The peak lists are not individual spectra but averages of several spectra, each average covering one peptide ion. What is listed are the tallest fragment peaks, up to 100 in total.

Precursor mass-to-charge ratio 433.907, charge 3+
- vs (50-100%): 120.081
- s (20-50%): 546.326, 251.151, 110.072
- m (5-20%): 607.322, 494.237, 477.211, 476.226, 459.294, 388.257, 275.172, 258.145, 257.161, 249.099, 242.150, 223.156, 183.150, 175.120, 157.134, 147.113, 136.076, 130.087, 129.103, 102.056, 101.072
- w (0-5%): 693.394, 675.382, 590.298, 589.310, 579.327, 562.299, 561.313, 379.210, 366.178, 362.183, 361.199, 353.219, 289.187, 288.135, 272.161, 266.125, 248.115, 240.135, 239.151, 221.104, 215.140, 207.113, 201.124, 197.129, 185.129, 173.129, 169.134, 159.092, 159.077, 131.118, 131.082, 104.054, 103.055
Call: QHLDIFSALQK
Reliability: 99%
Alternatives: none
Modifications: none; Chemical formula: C59H94N16O17; Calculated mass: 1298.6983 Da; Share of listed intensity explained: 83%; Cleavages seen: 9 of 10; From protein: HTH-type transcriptional repressor RspR (rspR, P0ACM2); Protein's organism: Escherichia coli
Interpreted peaks: a1 (101.07), Imm-H (110.07), Imm-F (120.08), y1-H2O (129.10), y1-NH3 (130.09), internal-SA-CO (131.08), y1 (147.11), internal-AL-CO (157.13), internal-SA (159.08), internal-AL (185.13), internal-HL-CO (223.16), internal-LQ (242.15), b2-H2O (248.12), b2-NH3 (249.10), internal-HL (251.15), y2-H2O (257.16), y2-NH3 (258.15), b2 (266.13), internal-SAL (272.16), y2 (275.17), b3-H2O (361.20), b3-NH3 (362.18), internal-HLD (366.18), b3 (379.21), y3 (388.26), y4 (459.29), b4-H2O (476.23), b4-NH3 (477.21), b4 (494.24), y5 (546.33), a5 (579.33), b5-H2O (589.31), b5-NH3 (590.30), b5 (607.32), y6-H2O (675.38), y6 (693.39)

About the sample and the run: Taxonomy: Escherichia coli. The fragments were produced by HCD.